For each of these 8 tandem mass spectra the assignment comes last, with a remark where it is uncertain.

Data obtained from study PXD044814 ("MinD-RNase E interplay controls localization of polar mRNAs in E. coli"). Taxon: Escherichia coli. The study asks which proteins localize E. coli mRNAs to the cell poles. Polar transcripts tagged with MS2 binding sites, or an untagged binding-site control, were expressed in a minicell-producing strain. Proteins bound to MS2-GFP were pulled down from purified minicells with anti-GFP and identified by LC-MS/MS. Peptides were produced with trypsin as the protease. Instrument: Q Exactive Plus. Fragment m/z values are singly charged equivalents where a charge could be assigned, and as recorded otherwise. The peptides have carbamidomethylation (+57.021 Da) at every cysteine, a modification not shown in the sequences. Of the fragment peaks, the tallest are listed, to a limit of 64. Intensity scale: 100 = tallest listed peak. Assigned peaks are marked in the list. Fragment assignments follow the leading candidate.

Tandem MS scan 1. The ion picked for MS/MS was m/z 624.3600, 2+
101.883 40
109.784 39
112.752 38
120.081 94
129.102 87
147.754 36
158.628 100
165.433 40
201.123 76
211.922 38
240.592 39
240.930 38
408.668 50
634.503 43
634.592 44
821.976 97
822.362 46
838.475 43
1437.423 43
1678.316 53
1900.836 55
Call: none found

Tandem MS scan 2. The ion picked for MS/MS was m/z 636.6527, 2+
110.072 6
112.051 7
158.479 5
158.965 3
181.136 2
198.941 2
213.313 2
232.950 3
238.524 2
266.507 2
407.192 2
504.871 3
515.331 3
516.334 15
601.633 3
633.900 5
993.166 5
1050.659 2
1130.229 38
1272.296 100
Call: no peptide assigned

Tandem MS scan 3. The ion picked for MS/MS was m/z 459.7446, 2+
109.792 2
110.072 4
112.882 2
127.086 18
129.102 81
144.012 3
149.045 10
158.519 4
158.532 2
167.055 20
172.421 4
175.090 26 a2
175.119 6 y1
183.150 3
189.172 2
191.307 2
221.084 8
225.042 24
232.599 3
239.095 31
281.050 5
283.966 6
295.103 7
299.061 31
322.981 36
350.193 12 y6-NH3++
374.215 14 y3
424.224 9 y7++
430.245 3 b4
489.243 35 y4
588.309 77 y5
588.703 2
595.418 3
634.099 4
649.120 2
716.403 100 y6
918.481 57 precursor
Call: AMKVDAQR [almost certain]

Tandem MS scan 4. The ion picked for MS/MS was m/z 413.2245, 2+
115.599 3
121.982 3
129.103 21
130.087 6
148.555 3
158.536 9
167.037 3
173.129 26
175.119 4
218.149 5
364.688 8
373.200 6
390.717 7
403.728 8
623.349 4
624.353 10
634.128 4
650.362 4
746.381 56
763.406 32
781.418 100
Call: unidentified

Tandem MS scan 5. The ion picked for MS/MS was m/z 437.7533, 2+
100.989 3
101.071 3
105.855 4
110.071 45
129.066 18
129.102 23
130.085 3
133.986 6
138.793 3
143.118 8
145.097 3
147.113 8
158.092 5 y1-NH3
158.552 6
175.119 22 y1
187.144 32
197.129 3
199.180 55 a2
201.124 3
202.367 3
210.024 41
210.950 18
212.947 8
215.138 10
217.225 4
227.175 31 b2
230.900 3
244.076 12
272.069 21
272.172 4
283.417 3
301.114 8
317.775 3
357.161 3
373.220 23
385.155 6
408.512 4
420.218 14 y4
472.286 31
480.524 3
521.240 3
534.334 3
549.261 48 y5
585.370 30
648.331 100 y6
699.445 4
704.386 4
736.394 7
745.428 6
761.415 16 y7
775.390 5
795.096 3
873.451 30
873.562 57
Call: ILVEGTSR [highly likely]

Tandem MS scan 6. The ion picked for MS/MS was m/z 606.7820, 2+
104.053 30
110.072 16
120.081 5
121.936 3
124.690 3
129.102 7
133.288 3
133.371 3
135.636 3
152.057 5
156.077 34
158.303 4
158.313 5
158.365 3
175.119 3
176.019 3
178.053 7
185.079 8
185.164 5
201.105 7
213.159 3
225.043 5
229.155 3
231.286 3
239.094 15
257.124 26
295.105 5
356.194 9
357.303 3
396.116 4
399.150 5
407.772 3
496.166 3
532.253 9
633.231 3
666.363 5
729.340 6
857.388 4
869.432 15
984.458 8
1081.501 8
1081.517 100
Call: unknown

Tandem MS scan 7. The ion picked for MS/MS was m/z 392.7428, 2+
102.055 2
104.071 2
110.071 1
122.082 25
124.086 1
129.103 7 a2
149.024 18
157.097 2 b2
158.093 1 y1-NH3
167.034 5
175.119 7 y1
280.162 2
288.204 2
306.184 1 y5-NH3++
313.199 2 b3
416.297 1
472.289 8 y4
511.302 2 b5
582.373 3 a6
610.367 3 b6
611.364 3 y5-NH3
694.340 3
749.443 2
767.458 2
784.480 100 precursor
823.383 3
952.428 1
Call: GVRPTVR [more likely than not]

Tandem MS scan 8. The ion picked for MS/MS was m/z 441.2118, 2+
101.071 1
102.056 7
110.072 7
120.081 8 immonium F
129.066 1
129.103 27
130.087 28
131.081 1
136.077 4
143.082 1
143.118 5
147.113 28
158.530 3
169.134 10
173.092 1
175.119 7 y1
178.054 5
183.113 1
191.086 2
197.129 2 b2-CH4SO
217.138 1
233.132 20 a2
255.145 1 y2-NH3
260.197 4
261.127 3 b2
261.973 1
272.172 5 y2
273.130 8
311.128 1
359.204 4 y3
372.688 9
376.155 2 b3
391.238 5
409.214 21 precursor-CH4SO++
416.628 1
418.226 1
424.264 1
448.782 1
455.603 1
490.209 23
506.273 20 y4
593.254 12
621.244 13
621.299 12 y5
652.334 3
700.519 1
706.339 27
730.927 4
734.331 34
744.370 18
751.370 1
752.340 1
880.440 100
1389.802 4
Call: M[+15.9949]LDFSPR [highly likely]